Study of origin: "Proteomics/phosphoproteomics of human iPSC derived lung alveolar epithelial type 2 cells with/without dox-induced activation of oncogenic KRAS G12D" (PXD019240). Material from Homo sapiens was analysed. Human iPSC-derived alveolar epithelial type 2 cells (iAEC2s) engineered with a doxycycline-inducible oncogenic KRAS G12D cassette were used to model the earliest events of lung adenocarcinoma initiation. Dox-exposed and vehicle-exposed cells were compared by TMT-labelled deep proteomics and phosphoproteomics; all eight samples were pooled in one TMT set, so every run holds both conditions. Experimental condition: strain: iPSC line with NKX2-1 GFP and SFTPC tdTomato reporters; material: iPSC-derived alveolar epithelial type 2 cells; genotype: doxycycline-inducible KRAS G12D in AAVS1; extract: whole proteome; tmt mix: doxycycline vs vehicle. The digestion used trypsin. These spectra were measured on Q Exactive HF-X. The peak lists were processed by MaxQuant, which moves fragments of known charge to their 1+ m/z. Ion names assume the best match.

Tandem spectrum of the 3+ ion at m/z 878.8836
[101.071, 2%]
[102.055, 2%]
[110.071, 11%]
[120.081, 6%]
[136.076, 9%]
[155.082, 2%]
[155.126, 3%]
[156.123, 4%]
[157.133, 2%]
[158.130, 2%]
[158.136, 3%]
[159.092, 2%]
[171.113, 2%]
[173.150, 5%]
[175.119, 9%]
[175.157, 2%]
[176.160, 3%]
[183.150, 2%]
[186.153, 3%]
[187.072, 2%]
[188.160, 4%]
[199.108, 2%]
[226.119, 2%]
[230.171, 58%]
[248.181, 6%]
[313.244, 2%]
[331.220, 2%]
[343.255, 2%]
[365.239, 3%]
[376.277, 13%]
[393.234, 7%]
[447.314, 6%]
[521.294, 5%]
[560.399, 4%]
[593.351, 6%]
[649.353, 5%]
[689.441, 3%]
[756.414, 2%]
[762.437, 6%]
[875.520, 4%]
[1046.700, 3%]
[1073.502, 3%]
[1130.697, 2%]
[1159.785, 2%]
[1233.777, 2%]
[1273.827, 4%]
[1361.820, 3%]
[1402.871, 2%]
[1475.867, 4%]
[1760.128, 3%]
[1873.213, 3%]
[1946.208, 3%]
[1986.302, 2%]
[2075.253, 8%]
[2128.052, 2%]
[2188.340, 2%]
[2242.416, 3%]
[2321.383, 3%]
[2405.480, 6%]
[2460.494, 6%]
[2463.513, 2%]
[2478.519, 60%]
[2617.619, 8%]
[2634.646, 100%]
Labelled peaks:
ion	m/z
y1	376.277
y2	447.314
y3	560.399
y4	689.441
y5	1046.700
y6	1159.785
y7	1273.827
y8	1402.871
y9	1760.128
y10	1873.213
y11	1986.302
y13	2242.416
b1	393.234
b2	521.294
b3	649.353
b4	762.437
b5	875.520
b7	1361.820
b8	1475.867
b10	1946.208
b11	2075.253
b12	2188.340
a1	365.239
precursor	2634.646
imm. Q	101.071
imm. E	102.055
imm. Y	136.076
whole tag	230.171
Match: [TMT6plex]-YQQLIK[TMT6plex]ENLK[TMT6plex]EIAK[TMT6plex] (prob. 99%)
Explained intensity: 60%; Bonds covered: 13 of 13; From protein: Methylmalonate-semialdehyde/malonate-semialdehyde dehydrogenase [acylating], mitochondrial (ALDH6A1, Q02252); Residues: 108-121; Precursor neutral mass: 2633.629 Da; Residues the ladder does not order: none